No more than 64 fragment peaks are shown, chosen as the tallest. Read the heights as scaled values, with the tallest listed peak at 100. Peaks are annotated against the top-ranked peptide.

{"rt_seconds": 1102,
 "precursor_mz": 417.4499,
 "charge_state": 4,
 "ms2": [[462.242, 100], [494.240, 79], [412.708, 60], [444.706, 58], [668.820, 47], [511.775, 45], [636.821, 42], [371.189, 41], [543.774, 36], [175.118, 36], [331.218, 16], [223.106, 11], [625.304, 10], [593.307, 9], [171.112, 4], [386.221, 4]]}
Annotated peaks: 175.118 [y_1], 331.218 [y_2], 371.189 [y_6²⁺], 444.706 [y_7²⁺], 494.240 [y_8²⁺], 543.774 [y_9²⁺], 625.304 [y_10²⁺], 668.820 [y_11²⁺], 171.112 [b_2], 412.708 [y_7-CH4SO²⁺], 462.242 [y_8-CH4SO²⁺], 511.775 [y_9-CH4SO²⁺], 593.307 [y_10-CH4SO²⁺], 636.821 [y_11-CH4SO²⁺]
Candidate: LGC[+57.0215]SYVVM[+15.9949]GHSERR
Match confidence: secure, 99%
PTMs: carbamidomethylation on C3 and oxidation on M8
Monoisotopic mass: 1665.7715 Da
Precursor error: -0.6 ppm
Share of listed intensity explained: 98%
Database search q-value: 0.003
Measured neutral mass: 1665.770 Da
Stretches of unproven order: L1-G2, G9-E12

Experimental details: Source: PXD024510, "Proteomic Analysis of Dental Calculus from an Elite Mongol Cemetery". Enzymatic digestion was performed using trypsin. The instrument used was Q Exactive.